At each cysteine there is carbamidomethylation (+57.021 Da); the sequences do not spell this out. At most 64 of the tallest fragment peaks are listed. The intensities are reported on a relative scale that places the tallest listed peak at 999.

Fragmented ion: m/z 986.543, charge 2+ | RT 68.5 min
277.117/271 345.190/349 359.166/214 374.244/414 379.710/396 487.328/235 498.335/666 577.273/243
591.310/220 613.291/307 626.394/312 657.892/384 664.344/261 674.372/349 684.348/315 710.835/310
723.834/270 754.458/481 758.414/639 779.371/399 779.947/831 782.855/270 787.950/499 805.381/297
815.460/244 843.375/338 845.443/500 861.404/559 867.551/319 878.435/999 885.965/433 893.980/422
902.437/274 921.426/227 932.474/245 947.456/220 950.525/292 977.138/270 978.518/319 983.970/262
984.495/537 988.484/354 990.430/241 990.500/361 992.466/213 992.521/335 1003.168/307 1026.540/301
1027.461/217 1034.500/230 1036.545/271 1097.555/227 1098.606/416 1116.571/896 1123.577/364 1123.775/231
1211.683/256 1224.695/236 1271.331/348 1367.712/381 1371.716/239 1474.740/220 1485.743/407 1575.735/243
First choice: IFLINCLCAIQQPLLR (confident)
PTMs: only the fixed ones | Formula: C89H150N24O22S2 | Theoretical neutral mass: 1971.0798 Da | Share of listed intensity explained: 18% | Cleavages seen: 10 of 15 | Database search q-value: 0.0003 | Observed mass: 1971.071 Da | Stretches of unproven order: I1-L3, P13-R16
Fragment annotation:
498.335: y4
626.394: y5
754.458: y6
867.551: y7
1098.606: y9
1211.683: y10
1371.716: y11
1485.743: y12
374.244: b3
487.328: b4
1034.500: b8
1474.740: b12

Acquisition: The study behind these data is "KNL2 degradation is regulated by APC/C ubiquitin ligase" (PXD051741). Sample organism: Arabidopsis thaliana. Sample conditions: extract: IgG bead affinity purification, in-gel tryptic digest. Digested with trypsin. Note that the instrument was maXis.